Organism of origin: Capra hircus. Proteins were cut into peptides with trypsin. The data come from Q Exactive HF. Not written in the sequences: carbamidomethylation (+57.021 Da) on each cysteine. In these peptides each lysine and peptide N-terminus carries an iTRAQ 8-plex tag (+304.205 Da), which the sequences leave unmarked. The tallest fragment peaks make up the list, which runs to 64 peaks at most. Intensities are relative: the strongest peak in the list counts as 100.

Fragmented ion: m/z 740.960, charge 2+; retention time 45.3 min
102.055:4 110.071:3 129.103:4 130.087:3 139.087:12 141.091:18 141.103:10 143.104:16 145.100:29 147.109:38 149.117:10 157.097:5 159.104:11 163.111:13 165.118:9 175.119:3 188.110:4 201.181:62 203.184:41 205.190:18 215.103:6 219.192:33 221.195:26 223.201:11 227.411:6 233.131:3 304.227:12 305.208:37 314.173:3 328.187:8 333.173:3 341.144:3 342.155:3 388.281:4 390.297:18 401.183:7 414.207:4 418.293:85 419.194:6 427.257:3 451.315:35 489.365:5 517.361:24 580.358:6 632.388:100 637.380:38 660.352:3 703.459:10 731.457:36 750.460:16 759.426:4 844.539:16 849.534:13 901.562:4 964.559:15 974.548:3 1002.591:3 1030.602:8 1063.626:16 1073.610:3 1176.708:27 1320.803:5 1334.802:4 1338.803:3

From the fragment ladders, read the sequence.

Precursor m/z 740.960 at 2+ works out to 1479.905 Da neutral mass.

From the C-terminus, the y series, with water plus one proton (19.018) as its origin:
y1 451.315: +432.297 = K(+304.21)
y2 580.358: +129.043 = E
y3 637.380: +57.022 = G
y4 750.460: +113.080 = L/I
y5 849.534: +99.074 = V
y6 964.559: +115.025 = D
y7 1063.626: +99.067 = V
Remaining mass between the last y ion and MH+: 417.29 = L/I with the terminal +304.21

In the b series, reading runs from the N-terminus and begins at a proton (1.007):
b1 418.293: +417.286 = L/I with the terminal +304.21
b2 517.361: +99.068 = V
b3 632.388: +115.027 = D
b4 731.457: +99.069 = V
b5 844.539: +113.082 = L/I
b6 901.562: +57.023 = G
b7 1030.602: +129.040 = E
From the last b ion up to MH+ less water: 432.30 = K(+304.21)

The match is the peptide IVDVIGEK. Its calculated mass is 1479.912 Da. Caveat: nothing in these steps tells L from I.

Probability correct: 99%
Labelled peaks:
- y(1), 451.315
- y(2), 580.358
- y(3), 637.380
- y(4), 750.460
- y(5), 849.534
- y(6), 964.559
- y(7), 1063.626
- b(1), 418.293
- b(2), 517.361
- b(3), 632.388
- b(4), 731.457
- b(5), 844.539
- b(6), 901.562
- b(7), 1030.602
- a(1), 390.297
- a(2), 489.365
- a(4), 703.459
- internal VD, 215.103
- internal DVI, 328.187
- Imm-E, 102.055